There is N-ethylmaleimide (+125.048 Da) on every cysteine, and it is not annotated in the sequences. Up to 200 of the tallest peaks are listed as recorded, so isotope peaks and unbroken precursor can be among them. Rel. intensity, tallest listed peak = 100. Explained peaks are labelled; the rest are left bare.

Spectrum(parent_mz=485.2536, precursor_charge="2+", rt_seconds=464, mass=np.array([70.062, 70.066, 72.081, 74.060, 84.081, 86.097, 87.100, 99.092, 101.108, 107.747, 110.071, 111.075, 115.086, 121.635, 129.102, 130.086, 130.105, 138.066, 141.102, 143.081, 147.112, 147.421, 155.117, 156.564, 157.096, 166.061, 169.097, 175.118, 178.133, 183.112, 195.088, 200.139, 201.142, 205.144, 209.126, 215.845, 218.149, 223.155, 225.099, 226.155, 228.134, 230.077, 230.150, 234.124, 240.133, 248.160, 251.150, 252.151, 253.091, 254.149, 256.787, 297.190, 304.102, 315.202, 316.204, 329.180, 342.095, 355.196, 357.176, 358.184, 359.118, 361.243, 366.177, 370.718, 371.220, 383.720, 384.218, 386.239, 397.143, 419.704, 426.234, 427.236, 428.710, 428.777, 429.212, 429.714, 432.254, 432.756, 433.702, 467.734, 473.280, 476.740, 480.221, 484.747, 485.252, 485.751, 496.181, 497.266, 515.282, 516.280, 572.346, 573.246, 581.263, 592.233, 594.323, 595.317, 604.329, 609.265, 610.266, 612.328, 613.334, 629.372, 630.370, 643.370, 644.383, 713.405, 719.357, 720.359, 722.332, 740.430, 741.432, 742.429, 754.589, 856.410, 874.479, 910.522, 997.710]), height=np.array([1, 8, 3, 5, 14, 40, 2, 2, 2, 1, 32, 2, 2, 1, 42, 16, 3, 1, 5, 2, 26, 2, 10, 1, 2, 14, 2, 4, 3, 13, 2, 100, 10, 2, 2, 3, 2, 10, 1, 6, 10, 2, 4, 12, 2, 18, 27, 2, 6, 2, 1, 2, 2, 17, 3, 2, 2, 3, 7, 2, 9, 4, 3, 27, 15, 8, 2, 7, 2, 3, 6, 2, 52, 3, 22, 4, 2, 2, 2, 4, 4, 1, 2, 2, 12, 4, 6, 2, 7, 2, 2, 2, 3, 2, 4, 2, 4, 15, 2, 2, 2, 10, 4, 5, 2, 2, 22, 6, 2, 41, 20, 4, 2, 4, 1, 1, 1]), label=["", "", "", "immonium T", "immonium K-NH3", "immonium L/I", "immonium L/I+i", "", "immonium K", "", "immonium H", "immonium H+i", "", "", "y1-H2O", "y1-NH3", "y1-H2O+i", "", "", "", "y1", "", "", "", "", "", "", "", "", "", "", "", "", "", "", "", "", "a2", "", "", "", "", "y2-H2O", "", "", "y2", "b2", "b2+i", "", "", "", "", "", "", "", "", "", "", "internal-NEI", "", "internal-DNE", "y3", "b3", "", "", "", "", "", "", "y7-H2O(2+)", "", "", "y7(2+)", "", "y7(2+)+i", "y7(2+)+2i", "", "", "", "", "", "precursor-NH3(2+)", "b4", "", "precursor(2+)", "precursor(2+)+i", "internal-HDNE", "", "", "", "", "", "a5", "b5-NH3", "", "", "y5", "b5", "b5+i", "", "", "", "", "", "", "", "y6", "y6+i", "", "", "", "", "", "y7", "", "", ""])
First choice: LHDNEITK, very strong, 99%
Precursor error: -0.1 ppm
Explained intensity: 47%
Backbone bonds with an ion: 7 of 7
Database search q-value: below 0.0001
Source protein: Decorin (Dcn, Q01129)
Location: 152-159
Precursor neutral mass: 968.493 Da
Residues whose order the peaks leave open: none
Probably co-isolated: NIPKEAPAK [z=2] - y2 218.149, b2 228.134, y3 315.202, y4 386.239, y5 515.282, y7 740.430

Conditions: The material is from Rattus norvegicus. The sample: material: cardiac mitochondria; treatment: ex vivo ischemia-reperfusion; medium: hyperglycemic Krebs-Henseleit buffer. The protease used was trypsin. MS instrument: Q Exactive HF.